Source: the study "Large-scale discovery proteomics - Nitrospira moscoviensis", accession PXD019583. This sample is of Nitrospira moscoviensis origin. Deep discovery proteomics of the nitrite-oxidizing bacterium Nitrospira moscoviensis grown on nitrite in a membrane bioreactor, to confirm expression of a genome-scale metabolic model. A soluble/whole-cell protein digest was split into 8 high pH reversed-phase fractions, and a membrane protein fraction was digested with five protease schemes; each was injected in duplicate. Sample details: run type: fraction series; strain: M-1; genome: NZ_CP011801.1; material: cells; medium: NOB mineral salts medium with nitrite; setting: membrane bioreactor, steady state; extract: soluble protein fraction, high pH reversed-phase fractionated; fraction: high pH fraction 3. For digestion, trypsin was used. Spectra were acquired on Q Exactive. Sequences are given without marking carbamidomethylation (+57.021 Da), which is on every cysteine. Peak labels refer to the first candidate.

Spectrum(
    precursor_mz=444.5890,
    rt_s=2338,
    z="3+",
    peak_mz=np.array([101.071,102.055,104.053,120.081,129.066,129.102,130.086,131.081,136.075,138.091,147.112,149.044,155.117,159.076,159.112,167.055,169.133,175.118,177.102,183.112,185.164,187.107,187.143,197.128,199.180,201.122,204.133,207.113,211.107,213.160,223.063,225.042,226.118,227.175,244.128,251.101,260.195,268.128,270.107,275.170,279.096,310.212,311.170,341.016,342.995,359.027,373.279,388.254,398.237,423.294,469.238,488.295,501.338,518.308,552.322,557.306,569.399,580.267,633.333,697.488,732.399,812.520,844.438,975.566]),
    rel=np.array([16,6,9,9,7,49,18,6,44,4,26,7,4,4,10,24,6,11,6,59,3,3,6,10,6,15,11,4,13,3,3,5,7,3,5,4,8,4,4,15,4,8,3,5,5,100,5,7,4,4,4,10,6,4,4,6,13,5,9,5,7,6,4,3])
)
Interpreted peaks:
102.06 → a1
129.10 → y1-H2O
130.09 → y1-NH3
136.08 → imm. Y
147.11 → y1
187.14 → y3(2+)
201.12 → a2
211.11 → b2-H2O
260.20 → y2
268.13 → b3-H2O
310.21 → PVL internal
373.28 → y3
423.29 → PVLL internal
488.30 → y8(2+)
552.32 → y10(2+)
569.40 → y5
697.49 → y6
812.52 → y7
Proposed peptides: {"EVGAYDKPVLLK": "firm, 99%"}
PTMs: none | Formula: C62H102N14O18 | Theoretical neutral mass: 1330.7497 Da | Error: -3.4 ppm | Intensity explained: 35% | Bond coverage: 8 of 11 | From protein: Phospho-2-dehydro-3-deoxyheptonate aldolase (aroF, A0A0K2G860)